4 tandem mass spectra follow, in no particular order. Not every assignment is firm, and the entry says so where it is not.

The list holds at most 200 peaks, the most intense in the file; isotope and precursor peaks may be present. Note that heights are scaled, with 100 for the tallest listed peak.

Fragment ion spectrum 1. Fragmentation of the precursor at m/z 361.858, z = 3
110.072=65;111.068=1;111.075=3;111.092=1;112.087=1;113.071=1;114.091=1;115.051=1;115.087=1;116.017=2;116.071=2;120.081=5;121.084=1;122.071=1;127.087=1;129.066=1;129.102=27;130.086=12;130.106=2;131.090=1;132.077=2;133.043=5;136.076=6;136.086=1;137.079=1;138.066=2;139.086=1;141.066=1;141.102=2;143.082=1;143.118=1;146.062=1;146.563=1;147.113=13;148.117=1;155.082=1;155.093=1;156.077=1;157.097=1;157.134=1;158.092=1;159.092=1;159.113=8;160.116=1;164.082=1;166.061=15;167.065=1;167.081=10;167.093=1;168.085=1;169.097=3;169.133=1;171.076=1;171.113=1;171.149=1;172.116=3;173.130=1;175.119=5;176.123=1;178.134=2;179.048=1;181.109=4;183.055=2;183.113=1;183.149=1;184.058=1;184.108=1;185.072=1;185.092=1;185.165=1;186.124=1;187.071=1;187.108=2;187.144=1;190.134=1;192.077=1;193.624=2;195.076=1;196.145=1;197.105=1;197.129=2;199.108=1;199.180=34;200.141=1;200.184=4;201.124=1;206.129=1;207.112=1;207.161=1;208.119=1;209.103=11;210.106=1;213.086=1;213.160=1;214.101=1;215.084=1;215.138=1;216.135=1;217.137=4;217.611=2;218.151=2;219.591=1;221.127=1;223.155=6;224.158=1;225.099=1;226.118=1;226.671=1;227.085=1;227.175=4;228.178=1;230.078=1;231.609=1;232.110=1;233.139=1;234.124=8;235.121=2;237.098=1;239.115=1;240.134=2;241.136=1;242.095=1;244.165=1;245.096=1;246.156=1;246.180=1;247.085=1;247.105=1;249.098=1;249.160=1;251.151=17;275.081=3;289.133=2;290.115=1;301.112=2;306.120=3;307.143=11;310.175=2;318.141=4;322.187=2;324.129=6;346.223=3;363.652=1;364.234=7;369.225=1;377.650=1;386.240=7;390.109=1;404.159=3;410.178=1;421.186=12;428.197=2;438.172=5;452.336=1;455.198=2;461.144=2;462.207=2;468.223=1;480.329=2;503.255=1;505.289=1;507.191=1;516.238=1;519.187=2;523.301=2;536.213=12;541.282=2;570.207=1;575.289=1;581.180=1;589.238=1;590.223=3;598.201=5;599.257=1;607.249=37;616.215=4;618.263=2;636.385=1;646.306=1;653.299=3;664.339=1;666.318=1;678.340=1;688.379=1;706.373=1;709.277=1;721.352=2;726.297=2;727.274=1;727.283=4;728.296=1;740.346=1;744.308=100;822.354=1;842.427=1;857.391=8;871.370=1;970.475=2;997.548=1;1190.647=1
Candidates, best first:
- LLIHADNC(cam)K - 50%
- LLLHADNC(cam)K - 50%
These differ only by I and L, which have the same mass.
Assigned peaks for the first candidate:
m/z 147.113: y1
m/z 307.143: y2
m/z 421.186: y3
m/z 536.213: y4
m/z 607.249: y5
m/z 744.308: y6
m/z 857.391: y7
m/z 970.475: y8
m/z 227.175: b2
m/z 129.102: y1-H2O
m/z 130.086: y1-NH3
m/z 289.133: y2-H2O
m/z 290.115: y2-NH3
m/z 404.159: y3-NH3
m/z 519.187: y4-NH3
m/z 589.238: y5-H2O
m/z 590.223: y5-NH3
m/z 726.297: y6-H2O
m/z 727.283: y6-NH3
m/z 363.652: y6-H2O^2
m/z 199.180: a2
m/z 181.109: HA-CO internal
m/z 187.071: AD internal
m/z 209.103: HA internal
m/z 223.155: IH-CO internal
m/z 230.078: DN internal
m/z 247.085: NC(cam)-CO internal
m/z 251.151: IH internal
m/z 275.081: NC(cam) internal
m/z 301.112: ADN internal
m/z 322.187: IHA internal
m/z 324.129: HAD internal
m/z 364.234: LIH internal
m/z 390.109: DNC(cam) internal
m/z 438.172: HADN internal
m/z 461.144: ADNC(cam) internal
m/z 110.072: imm H
m/z 133.043: imm C(cam)
m/z 111.075: imm H M+1
m/z 130.106: y1-H2O M+1
m/z 131.090: y1-NH3 M+1
m/z 148.117: y1 M+1
m/z 200.184: a2 M+1
m/z 210.106: HA internal M+1
m/z 224.158: IH-CO internal M+1
m/z 228.178: b2 M+1

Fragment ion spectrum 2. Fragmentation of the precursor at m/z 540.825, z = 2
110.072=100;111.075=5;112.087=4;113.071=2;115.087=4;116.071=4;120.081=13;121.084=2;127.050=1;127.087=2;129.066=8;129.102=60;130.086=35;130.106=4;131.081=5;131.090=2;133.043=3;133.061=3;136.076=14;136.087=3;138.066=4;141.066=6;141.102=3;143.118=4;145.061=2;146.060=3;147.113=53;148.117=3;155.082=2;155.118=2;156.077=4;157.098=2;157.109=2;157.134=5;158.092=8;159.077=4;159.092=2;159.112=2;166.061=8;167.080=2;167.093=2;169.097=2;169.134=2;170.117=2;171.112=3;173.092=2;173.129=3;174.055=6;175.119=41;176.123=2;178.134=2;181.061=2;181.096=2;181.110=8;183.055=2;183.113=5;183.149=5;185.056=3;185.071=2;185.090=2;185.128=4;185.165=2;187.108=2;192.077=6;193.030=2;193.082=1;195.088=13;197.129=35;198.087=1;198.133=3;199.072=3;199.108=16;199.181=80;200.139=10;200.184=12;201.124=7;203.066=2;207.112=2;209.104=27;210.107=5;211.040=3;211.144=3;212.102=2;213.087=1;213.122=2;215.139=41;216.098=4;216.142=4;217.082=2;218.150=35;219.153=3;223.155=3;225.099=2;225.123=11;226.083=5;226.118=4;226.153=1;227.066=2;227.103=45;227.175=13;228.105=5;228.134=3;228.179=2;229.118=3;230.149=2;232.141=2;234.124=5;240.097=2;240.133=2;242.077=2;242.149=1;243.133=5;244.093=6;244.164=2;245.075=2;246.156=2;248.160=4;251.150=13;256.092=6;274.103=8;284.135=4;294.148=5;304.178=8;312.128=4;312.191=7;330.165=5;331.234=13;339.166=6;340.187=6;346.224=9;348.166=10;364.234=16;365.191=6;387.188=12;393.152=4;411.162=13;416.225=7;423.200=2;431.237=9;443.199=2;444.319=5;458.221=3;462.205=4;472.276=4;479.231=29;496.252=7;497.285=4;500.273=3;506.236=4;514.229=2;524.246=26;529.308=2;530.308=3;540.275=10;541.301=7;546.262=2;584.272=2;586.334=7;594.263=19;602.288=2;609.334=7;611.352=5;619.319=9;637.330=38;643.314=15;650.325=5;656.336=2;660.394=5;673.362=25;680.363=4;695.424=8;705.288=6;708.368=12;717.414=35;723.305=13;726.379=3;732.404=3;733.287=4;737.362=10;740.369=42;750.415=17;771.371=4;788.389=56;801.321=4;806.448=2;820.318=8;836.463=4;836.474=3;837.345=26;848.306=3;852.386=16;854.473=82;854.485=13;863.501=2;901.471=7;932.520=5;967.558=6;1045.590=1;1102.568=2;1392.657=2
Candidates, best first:
- LLHGSEILAK - 99%
Formula: C49H85N13O14
Assigned peaks:
m/z 147.113: y1
m/z 218.150: y2
m/z 331.234: y3
m/z 444.319: y4
m/z 660.394: y6
m/z 717.414: y7
m/z 854.473: y8
m/z 967.558: y9
m/z 227.175: b2
m/z 364.234: b3
m/z 637.330: b6
m/z 750.415: b7
m/z 863.501: b8
m/z 129.102: y1-H2O
m/z 130.086: y1-NH3
m/z 200.139: y2-H2O
m/z 201.124: y2-NH3
m/z 836.463: y8-H2O
m/z 346.224: b3-H2O
m/z 619.319: b6-H2O
m/z 732.404: b7-H2O
m/z 199.181: a2
m/z 609.334: a6
m/z 256.092: GSE-H2O internal
m/z 274.103: GSE internal
m/z 330.165: SEI internal
m/z 387.188: GSEI internal
m/z 411.162: HGSE internal
m/z 110.072: imm H
m/z 111.075: imm H M+1
m/z 130.106: y1-H2O M+1
m/z 131.090: y1-NH3 M+1
m/z 148.117: y1 M+1
m/z 200.184: a2 M+1
m/z 219.153: y2 M+1
m/z 228.179: b2 M+1

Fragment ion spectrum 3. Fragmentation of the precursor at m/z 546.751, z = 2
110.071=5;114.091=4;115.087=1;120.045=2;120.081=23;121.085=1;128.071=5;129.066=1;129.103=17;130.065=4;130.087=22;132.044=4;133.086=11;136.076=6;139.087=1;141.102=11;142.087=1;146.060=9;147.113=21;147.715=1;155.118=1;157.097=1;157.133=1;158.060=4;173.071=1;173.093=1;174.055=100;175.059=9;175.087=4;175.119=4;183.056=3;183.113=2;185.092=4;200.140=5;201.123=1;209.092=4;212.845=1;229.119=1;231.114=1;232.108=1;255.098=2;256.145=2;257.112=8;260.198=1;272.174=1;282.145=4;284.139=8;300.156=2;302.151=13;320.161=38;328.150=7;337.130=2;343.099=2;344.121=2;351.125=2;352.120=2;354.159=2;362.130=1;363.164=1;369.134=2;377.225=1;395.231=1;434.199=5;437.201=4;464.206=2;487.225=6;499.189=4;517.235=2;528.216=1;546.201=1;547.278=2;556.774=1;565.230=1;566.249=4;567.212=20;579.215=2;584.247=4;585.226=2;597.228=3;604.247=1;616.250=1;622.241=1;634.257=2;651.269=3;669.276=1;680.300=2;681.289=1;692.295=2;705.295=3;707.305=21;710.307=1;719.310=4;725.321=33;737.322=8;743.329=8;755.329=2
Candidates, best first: unassigned

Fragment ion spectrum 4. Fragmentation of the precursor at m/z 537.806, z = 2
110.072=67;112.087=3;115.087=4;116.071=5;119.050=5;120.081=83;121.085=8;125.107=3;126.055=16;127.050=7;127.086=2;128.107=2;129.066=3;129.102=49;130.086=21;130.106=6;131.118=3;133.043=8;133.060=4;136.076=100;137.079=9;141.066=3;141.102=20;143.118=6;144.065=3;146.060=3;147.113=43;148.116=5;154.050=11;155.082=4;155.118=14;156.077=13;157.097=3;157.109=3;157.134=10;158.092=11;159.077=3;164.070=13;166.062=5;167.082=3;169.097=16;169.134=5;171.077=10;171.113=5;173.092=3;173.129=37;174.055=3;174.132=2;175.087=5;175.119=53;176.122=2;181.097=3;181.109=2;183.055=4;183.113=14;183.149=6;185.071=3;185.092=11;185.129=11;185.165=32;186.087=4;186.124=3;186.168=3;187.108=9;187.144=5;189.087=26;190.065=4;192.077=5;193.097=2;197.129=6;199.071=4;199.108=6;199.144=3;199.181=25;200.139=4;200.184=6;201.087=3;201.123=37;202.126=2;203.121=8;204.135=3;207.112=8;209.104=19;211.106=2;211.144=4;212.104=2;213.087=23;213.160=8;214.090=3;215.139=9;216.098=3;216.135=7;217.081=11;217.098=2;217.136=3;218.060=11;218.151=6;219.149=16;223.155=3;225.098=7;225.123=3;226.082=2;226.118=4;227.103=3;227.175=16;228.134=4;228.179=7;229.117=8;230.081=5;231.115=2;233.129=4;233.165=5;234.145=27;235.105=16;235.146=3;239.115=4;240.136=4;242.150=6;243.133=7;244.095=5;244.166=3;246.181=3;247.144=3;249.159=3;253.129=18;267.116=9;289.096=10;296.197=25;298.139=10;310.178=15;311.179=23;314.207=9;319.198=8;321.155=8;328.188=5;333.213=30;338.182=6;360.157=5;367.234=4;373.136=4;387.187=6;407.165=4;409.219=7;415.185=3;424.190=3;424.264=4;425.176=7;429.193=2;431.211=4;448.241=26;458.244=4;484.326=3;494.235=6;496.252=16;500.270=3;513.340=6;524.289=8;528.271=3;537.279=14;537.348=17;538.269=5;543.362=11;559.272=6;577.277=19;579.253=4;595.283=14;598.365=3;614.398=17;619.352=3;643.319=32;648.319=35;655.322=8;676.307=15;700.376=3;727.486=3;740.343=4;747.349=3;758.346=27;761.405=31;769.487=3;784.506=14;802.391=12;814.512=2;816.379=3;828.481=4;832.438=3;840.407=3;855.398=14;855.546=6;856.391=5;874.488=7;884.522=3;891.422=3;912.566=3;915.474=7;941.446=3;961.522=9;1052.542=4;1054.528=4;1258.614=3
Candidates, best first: no reliable match

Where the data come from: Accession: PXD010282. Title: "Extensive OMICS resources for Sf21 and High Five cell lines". Species listed for the study: Spodoptera frugiperda and Trichoplusia ni. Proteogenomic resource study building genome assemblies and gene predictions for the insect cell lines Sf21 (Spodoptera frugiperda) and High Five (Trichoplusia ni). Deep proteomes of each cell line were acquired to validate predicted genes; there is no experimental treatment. The sample: strain: Sf21; material: cells; extract: tryptic peptides, high pH reversed-phase prefractionated; method: MaxQuant Andromeda peak list, HCD FTMS. The peptides result from digestion with trypsin. Note that fragments of known charge are reported as if singly charged.